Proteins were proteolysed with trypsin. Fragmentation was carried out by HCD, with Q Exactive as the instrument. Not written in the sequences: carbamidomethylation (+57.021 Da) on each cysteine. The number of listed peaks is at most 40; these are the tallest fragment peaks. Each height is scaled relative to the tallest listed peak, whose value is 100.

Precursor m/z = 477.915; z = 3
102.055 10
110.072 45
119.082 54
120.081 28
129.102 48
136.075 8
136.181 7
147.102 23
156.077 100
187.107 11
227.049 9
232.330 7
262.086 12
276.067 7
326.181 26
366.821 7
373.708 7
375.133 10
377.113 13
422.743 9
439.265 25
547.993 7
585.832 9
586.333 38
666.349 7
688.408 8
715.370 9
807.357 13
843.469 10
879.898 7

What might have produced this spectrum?
TCDVLKEFLGLH, 99%

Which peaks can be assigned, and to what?
m/z 156.077: y1
m/z 110.072: Imm-H
m/z 586.333: y5
m/z 120.081: Imm-F
m/z 326.181: y3
m/z 439.265: y4
m/z 377.113: b3
m/z 262.086: b2
m/z 843.469: y7
m/z 375.133: internal-CDV
m/z 102.055: Imm-E
m/z 585.832: y10 2+
m/z 715.370: y6
m/z 276.067: internal-CD

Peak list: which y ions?
y1, y3, y4, y5, y6, y7 and y10.

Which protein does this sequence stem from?
WAP, Kazal, immunoglobulin, Kunitz and NTR domain-containing protein 2 (WFIKKN2, F7GFJ7), residues 565 to 576; the same sequence is also encoded elsewhere (other genes: 1).

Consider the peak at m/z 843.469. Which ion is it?
At m/z 843.469 the ion is y7, which denotes the last 7 residues (KEFLGLH), charge 1+.